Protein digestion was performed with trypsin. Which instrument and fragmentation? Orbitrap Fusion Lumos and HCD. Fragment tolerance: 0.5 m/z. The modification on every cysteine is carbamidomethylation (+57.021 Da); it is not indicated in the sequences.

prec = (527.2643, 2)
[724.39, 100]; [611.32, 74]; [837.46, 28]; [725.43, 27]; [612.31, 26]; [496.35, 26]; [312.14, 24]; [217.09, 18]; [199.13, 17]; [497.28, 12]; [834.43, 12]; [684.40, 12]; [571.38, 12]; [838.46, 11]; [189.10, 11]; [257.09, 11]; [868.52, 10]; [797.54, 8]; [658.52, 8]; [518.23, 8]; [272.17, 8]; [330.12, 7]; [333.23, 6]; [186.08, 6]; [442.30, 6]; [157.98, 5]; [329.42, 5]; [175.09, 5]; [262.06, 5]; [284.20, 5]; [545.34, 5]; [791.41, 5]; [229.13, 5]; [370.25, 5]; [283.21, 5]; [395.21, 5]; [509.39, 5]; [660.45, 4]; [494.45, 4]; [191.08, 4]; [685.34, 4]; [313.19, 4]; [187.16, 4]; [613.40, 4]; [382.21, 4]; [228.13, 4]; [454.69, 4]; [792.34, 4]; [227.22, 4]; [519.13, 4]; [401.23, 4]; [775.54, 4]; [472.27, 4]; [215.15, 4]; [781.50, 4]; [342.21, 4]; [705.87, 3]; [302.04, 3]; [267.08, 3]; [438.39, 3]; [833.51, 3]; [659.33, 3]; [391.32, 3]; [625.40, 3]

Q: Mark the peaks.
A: {"y1": 175.09, "y3": 333.23, "y4": 496.35, "y5": 611.32, "y6": 724.39, "y7": 837.46, "b2": 217.09, "b3": 330.12, "y2-NH3": 215.15, "b2-H2O": 199.13, "b3-H2O": 312.14, "a2": 189.10, "y5 iso1": 612.31, "y6 iso1": 725.43, "y7 iso1": 838.46}

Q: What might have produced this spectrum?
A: DTIIDYTGR
Match confidence: confident
Other possibilities: none close